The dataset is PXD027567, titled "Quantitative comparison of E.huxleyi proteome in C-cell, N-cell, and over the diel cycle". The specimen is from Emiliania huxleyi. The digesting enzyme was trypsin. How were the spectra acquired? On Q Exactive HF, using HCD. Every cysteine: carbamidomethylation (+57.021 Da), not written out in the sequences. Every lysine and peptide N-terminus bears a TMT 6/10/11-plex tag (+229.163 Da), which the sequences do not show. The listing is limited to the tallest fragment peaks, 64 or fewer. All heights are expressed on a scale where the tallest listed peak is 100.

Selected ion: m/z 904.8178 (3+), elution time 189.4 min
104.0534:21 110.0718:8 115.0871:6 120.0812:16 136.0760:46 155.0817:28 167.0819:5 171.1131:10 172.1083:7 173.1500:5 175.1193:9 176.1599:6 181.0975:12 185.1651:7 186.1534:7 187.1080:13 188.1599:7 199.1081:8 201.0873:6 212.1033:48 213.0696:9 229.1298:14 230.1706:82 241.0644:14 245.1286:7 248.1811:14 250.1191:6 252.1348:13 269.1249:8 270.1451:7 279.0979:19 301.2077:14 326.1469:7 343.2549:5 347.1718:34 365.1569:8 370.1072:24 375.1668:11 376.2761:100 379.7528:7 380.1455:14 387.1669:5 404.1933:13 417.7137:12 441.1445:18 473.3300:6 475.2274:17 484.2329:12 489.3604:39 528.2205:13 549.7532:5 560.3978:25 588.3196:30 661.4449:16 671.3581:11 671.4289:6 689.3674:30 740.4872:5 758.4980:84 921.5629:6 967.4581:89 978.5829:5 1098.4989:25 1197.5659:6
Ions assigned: 376.2761 y1; 489.3604 y2; 560.3978 y3; 661.4449 y4; 758.4980 y5; 379.7528 y5²⁺; 921.5629 y6; 978.5829 y7; 301.2077 b1; 588.3196 b4; 689.3674 b5; 967.4581 b7; 1098.4989 b8; 1197.5659 b9; 740.4872 y5-H2O; 671.3581 b5-H2O; 155.0817 int. GP; 171.1131 int. IG; 181.0975 int. PT-H2O; 199.1081 int. PT; 212.1033 int. GGP; 252.1348 int. PTA-H2O; 269.1249 int. GGGP; 270.1451 int. PTA; 279.0979 int. YD; 375.1668 int. PGGY; 380.1455 int. TYD; 104.0534 Imm-M; 136.0760 Imm-Y; 230.1706 intact tag
Shortlist: {"ATGETYDMVVIGGGPGGYPTAIK": "99%"}
PTMs: only the fixed ones; Formula: C116[13C]8H196N26[15N]2O37S; Precursor error: +2.6 ppm; Share of listed intensity explained: 70%; Bond coverage: 13 of 22; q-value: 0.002; Source protein: Dihydrolipoyl dehydrogenase (DLD1, R1FEK3); Residues: 19-41; Protein's organism: Emiliania huxleyi; Termini: one end was not made by the enzyme